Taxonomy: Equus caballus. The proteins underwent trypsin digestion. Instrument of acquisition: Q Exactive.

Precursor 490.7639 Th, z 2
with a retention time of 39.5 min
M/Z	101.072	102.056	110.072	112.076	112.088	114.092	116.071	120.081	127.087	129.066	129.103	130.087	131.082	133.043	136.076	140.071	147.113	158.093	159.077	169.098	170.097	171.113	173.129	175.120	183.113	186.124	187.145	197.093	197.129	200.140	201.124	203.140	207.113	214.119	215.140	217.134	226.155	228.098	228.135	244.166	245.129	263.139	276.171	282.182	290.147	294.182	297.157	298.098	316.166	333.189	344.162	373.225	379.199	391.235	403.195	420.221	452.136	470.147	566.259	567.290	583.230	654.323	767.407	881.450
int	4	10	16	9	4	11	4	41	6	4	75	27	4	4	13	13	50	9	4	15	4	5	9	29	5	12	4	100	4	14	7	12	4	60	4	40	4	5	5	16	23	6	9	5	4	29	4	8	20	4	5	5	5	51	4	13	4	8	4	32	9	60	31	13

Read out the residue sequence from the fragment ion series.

The neutral mass of the precursor (m/z 490.7639, 2+) is 979.513 Da.

Stepping through the y ions from the C-terminus, beginning from water plus a proton (19.018):
y1 175.120: +156.102 = R
y3 333.189: +158.069 = tentatively A + S, or G + T, order unknown
y4 420.221: +87.032 = S
y5 567.290: +147.069 = F
y6 654.323: +87.033 = S
y7 767.407: +113.084 = L/I
y8 881.450: +114.043 = N
From the final y ion to the whole peptide (MH+): 99.07 = V

From these steps alone: VNLSFS<158.069>R. I and L are not distinguished.

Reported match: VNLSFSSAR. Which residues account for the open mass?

- SA: calculated 158.069, observed 158.069
Its calculated mass is 979.509 Da, and the precursor gives 979.513.

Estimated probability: 0.99
Peak annotations: 175.120 (y1), 333.189 (y3), 420.221 (y4), 567.290 (y5), 654.323 (y6), 767.407 (y7), 881.450 (y8), 214.119 (b2), 158.093 (y1-NH3), 316.166 (y3-NH3), 403.195 (y4-NH3), 197.093 (b2-NH3), 186.124 (a2), 131.082 (int(SA-CO)), 159.077 (int(SA)), 173.129 (int(LS-CO)), 183.113 (int(LS-H2O)), 200.140 (int(NL-CO)), 201.124 (int(LS)), 228.135 (int(NL)), 112.088 (immonium R-NH3), 120.081 (immonium F)